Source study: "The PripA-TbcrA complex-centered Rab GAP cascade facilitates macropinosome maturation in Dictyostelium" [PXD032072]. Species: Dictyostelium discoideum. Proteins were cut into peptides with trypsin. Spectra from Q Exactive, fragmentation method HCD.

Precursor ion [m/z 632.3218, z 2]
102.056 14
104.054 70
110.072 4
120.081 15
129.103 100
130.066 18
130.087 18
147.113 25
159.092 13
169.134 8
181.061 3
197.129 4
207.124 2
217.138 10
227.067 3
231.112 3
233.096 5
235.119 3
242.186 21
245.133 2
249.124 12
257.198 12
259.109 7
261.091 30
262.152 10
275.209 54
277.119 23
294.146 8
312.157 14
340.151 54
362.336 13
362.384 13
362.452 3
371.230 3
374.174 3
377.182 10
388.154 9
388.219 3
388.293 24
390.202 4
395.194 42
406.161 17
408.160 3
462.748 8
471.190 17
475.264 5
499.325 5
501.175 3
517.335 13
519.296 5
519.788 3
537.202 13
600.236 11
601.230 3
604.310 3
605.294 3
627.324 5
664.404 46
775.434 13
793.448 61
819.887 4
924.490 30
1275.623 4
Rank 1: (pyro)-QDLMEFEIKK
Confidence: 0.99
Mods: cyclisation to pyroglutamate on the N-terminus; Error: +5.8 ppm; Protein: PH domain-containing protein DDB_G0275795 (DDB_G0275795, Q1ZXL0); Protein positions: 498-507; Protein's organism: Dictyostelium discoideum; Observed mass: 1262.629 Da
Fragment annotation:
147.11	y1
275.21	y2
388.29	y3
517.34	y4
664.40	y5
793.45	y6
924.49	y7
462.75	y7^2+
519.30	y8^2+
227.07	b2
340.15	b3
471.19	b4
600.24	b5
129.10	y1-18
130.09	y1-17
257.20	y2-18
499.33	y4-18
775.43	y6-18
388.22	y6-18^2+
312.16	a3
217.14	int. LM-28
233.10	int. ME-28
242.19	int. IK
245.13	int. LM
249.12	int. EF-28
259.11	int. EF-18
261.09	int. ME
277.12	int. EF
371.23	int. EIK
374.17	int. LME
388.15	int. EFE-18
390.20	int. FEI
406.16	int. EFE
408.16	int. MEF
537.20	int. MEFE
102.06	imm. E
104.05	imm. M
120.08	imm. F